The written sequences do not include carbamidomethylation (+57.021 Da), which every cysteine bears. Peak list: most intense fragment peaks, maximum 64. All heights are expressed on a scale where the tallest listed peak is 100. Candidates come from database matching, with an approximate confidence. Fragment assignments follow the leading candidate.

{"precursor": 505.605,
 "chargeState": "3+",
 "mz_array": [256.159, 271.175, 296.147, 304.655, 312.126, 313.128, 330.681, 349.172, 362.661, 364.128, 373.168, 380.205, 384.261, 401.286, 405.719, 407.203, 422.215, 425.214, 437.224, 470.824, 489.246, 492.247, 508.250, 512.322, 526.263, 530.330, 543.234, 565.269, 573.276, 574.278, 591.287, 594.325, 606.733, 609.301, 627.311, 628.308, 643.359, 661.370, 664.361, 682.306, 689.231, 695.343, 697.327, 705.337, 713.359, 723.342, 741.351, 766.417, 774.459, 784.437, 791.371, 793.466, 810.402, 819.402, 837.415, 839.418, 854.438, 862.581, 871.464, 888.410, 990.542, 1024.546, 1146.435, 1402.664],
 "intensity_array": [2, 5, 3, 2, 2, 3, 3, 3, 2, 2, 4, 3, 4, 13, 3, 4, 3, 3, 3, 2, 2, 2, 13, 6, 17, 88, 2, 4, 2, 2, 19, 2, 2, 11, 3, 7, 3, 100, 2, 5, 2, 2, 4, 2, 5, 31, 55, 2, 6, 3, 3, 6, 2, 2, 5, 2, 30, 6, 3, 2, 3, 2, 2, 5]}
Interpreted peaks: [(401.286, "y3 +ILR"), (530.330, "y4 +E"), (661.370, "y5 +M"), (774.459, "y6 +I"), (312.126, "b3 +SHS"), (425.214, "b4 +L"), (526.263, "b5 +T"), (627.311, "b6 +T"), (741.351, "b7 +N"), (854.438, "b8 +I"), (271.175, "y2-NH3"), (384.261, "y3-NH3"), (512.322, "y4-H2O"), (643.359, "y5-H2O"), (871.464, "y7-NH3"), (407.203, "b4-H2O"), (508.250, "b5-H2O"), (609.301, "b6-H2O"), (723.342, "b7-H2O"), (837.415, "b8-NH3"), (713.359, "a7")]
Assignment: SHSLTTNIMEILR 99%
Mods: none | Monoisotopic mass: 1513.7923 Da | Backbone bonds with an ion: 8 of 12 | Source protein: Fibrinogen alpha chain (FGA, P02671) | Position in protein: 102-114 | Peptide ends: one end was not made by the enzyme

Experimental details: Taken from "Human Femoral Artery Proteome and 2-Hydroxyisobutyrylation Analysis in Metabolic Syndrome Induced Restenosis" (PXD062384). Source organism: Homo sapiens. Digestion: trypsin. Mass spectrometer: timsTOF Pro. Fragments with a clear isotope pattern were recalculated as singly charged ions.